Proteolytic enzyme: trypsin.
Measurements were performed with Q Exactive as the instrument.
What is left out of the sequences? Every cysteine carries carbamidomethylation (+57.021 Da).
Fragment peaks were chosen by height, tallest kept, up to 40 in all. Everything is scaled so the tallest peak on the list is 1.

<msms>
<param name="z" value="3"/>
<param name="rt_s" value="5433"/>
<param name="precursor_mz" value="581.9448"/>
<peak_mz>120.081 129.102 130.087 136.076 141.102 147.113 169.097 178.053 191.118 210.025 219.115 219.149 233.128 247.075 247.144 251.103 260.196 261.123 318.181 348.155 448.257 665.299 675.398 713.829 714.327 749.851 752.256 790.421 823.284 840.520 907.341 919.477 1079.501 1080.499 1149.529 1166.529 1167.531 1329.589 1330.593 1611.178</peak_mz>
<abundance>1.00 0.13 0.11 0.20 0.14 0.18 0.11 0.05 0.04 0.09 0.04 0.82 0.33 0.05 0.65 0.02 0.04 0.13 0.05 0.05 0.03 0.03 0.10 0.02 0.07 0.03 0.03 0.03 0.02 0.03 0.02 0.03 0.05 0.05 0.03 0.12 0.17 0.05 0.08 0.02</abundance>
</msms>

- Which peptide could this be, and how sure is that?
  1. VFAPYSCEDARGMIK, very strong, 99%

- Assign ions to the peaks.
  147.113 is y1 | 260.196 is y2 | 448.257 is y4 | 675.398 is y6 | 790.421 is y7 | 1079.501 is y9 | 1166.529 is y10 | 1329.589 is y11 | 665.299 is y11++ | 713.829 is y12++ | 247.144 is b2 | 318.181 is b3 | 129.102 is y1-H2O | 130.087 is y1-NH3 | 219.149 is a2 | 141.102 is int. AP-CO | 169.097 is int. AP | 191.118 is int. FA-CO | 219.115 is int. FA | 233.128 is int. PY-CO | 251.103 is int. YS | 261.123 is int. PY | 348.155 is int. PYS | 752.256 is int. PYSCED | 120.081 is imm(F) | 136.076 is imm(Y) | 1080.499 is y9 M+1